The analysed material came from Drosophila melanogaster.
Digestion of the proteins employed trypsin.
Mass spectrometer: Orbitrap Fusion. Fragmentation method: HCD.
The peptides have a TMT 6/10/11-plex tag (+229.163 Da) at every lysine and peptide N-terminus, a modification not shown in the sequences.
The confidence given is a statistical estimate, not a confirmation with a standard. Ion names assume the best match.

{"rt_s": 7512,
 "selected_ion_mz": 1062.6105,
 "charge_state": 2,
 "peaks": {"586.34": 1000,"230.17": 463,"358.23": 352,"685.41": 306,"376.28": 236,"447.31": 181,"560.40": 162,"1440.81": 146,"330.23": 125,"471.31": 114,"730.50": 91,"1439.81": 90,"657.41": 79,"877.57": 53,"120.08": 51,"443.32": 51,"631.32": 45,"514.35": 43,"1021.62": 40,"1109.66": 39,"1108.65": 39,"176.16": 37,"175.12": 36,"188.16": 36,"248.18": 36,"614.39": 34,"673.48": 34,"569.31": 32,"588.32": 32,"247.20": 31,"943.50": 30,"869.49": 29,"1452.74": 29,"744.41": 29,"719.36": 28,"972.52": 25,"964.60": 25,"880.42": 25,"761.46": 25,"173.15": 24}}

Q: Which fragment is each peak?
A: y1 +K (376.28) | y2 +A (447.31) | y3 +L (560.40) | y4 +I (673.48) | y5 +G (730.50) | y6 +F (877.57) | y7 +S (964.60) | y8 +G (1021.62) | y9 +S (1108.65) | y12 +PSF (1439.81) | b1 +Q (358.23) | b2 +I (471.31) | b3 +D (586.34) | b4 +V (685.41) | b6 +PS (869.49) | b3-NH3 (569.31) | a1 (330.23) | a2 (443.32) | a4 (657.41) | Imm-F (120.08) | cleaved tag (230.17) | y9 isotope (1109.66) | y12 isotope (1440.81)

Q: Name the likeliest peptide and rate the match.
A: QIDVPSFSGSFGILAK
Estimated confidence: 0.99